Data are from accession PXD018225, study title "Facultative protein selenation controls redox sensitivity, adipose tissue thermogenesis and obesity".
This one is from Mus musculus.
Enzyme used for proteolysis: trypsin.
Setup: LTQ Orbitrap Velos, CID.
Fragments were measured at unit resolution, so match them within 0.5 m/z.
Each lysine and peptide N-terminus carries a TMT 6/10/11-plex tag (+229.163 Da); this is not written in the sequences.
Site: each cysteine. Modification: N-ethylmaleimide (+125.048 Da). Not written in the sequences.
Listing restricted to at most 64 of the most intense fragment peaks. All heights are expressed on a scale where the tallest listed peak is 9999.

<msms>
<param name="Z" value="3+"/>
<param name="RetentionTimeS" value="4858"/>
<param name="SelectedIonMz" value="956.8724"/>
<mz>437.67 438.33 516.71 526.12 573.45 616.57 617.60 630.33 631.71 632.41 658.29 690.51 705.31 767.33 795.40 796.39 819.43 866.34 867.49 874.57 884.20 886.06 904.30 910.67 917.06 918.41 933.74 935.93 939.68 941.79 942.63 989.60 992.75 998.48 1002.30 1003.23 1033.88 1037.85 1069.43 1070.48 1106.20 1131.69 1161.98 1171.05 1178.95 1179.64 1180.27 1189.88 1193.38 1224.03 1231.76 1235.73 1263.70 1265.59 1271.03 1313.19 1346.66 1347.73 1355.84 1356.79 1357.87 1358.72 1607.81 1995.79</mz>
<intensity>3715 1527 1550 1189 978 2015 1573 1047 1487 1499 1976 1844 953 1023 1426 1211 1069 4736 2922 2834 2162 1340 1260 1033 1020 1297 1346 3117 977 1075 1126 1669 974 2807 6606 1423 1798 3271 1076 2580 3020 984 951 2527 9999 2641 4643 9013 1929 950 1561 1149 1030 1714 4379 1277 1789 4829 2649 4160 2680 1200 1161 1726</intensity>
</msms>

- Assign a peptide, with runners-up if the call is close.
  1. VAEEHAPSIVFIDEIDAIGTKR (99%)

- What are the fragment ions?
  y16^2	1002.30
b21^2	1347.73
b6	866.34
y21^2	1271.03
y6^2	437.67
y17^2	1037.85
y18^2	1106.20
b6 13C	867.49
y6	874.57
b16^2	998.48
y19^2	1171.05
b14^2	884.20
b4	658.29
y4	690.51
b17^2	1033.88
y10	1346.66
y7	989.60
y9	1231.76
b10^2	631.71
b5	795.40
b8^2	526.12
b13^2	819.43
a5	767.33
b11^2	705.31

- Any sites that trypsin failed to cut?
  The peptide has 1, after K21.